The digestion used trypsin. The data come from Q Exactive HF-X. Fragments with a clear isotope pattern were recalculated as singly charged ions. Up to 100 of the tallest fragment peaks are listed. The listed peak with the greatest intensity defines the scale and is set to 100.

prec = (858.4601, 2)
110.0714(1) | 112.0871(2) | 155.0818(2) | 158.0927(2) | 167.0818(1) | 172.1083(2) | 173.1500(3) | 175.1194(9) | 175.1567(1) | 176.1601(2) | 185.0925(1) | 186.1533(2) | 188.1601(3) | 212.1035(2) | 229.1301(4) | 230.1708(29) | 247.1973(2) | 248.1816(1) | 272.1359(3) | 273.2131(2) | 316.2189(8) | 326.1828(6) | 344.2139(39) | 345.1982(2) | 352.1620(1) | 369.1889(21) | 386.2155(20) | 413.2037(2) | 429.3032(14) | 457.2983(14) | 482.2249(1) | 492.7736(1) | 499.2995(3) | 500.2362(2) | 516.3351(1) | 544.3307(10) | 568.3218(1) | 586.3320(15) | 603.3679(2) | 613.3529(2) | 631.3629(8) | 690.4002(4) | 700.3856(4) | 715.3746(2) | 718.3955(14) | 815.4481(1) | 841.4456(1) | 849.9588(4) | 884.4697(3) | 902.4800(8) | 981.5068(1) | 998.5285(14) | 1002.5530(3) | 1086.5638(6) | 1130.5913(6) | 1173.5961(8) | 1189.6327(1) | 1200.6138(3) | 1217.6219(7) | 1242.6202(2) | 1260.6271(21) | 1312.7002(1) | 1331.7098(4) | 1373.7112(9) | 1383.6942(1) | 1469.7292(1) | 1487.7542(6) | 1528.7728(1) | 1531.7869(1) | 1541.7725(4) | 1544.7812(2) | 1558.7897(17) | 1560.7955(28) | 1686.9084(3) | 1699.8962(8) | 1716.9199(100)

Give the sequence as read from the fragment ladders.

Precursor m/z = 858.4601, charge = 2+, neutral mass = 1714.906 Da.

y ladder as read from the C-terminus, with water plus a proton (19.018) as the base:
y1 175.1194: +156.1016 = R
y 386.2155: +211.0961 = a gap, perhaps N + P
y 499.2995: +113.0840 = L/I
y 586.3320: +87.0325 = S
y 715.3746: +129.0426 = E
y 998.5285: +283.1539 = residues left unassigned
Going from the last y ion to the whole peptide (MH+): 717.38 = residues left unassigned

b series (read from the N-terminus; start 1.007, a proton):
b1 344.2139: +343.2066 = N with the terminal +229.16
b2 457.2983: +113.0844 = L/I
b3 544.3307: +87.0324 = S
b4 631.3629: +87.0322 = S
b5 718.3955: +87.0326 = S
b6 815.4481: +97.0526 = P
b7 902.4800: +87.0319 = S
b9 1130.5913: +228.1113 = a gap, perhaps D + L/I, or E + V, or M + P
b10 1217.6219: +87.0306 = S

b 902.4800 plus y 715.3746 differs from the neutral mass plus two protons by 99.07 = V

Result: [TMT6plex]-NLSSSPSVESL{211.0961}R, incomplete where a mass is shown. Read L as L or I.

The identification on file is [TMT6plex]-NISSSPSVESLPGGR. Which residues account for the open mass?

PGG accounts for the 211.0961 gap (calc. 211.096).
Whole peptide: calculated 1714.905 Da, measured 1714.906.

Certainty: near certain
Ion assignments:
- 175.12: y1
- 386.22: y4
- 499.30: y5
- 586.33: y6
- 715.37: y7
- 998.53: y10
- 344.21: b1
- 457.30: b2
- 544.33: b3
- 631.36: b4
- 718.40: b5
- 815.45: b6
- 902.48: b7
- 1130.59: b9
- 1217.62: b10
- 158.09: y1-NH3
- 272.14: y3-NH3
- 369.19: y4-NH3
- 568.32: y6-H2O
- 981.51: y10-NH3
- 613.35: b4-H2O
- 700.39: b5-H2O
- 884.47: b7-H2O
- 1312.70: b11-H2O
- 316.22: a1
- 429.30: a2
- 516.34: a3
- 603.37: a4
- 690.40: a5
- 1189.63: a10
- 155.08: int. PG
- 167.08: int. SP-H2O
- 185.09: int. SP
- 212.10: int. PGG
- 413.20: int. PSVE
- 500.24: int. PSVES
- 112.09: R-NH3 immonium
- 230.17: whole tag